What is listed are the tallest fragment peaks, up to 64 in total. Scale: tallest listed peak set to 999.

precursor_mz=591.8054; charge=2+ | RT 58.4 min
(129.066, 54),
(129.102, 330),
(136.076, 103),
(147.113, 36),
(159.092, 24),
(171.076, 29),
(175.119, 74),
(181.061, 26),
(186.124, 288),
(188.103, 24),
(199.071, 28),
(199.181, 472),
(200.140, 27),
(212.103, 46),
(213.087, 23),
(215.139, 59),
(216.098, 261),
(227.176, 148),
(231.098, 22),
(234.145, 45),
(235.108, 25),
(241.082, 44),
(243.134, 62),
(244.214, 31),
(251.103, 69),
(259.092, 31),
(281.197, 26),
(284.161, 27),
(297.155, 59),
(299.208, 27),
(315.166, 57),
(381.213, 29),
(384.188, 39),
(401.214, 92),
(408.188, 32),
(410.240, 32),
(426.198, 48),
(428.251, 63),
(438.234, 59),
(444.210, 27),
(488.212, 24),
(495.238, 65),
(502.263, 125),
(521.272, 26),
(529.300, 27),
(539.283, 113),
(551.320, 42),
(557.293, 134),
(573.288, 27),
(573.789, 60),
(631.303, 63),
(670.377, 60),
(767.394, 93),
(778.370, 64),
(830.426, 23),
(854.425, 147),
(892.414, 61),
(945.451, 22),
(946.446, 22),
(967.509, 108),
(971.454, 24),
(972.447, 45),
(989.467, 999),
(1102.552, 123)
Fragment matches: 129.10 y1-H2O+, 147.11 y1+, 188.10 a2+, 199.07 b2-NH3+, 216.10 b2+, 234.15 y2+, 381.21 y3+, 438.23 y4+, 551.32 y5+, 767.39 y7+, 854.43 y8+, 967.51 y9+
Call: TNLSSELGFSK
Confidence: confident, 99%
Modified residues: none
Elemental formula: C51H83N13O19
Calculated mass: 1181.5928 Da
Precursor error: +2.9 ppm
Matched intensity: 22%
Source protein: adenylyl-sulfate kinase (EHI_179080, C4LUW9)
Protein positions: 344-354
Precursor neutral mass: 1181.596 Da
Stretches of unproven order: T1-N2, S5-E6
Likely co-fragmented peptide: ILEEGKIPNFETPER (3+, m/z 591.31): 175.12 y1+, 227.18 b2+, 401.21 y3+, 502.26 y4+, 631.30 y5+, 670.38 b6+, 778.37 y6+, 892.41 y7+, 989.47 y8+, 1102.55 y9+

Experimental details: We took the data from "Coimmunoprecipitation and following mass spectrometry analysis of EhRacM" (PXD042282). Species sampled: Entamoeba histolytica HM-1:IMSS. DSP crosslinking, anti-HA agarose immunoprecipitation, HA-peptide elution; SP3 cleanup, reduction/alkylation, on-bead trypsin digestion; nanoLC C18 reverse-phase, Orbitrap Fusion Lumos DDA with HCD; Mascot/Scaffold search. Recorded for this sample: strain: HM-1:IMSS; material: trophozoites; genotype: HA-EhRacM overexpression; treatment: DSP crosslinking; medium: BIS medium; extract: anti-HA co-immunoprecipitation eluate. Proteolysis was carried out with trypsin. Spectrometer: Orbitrap Fusion Lumos.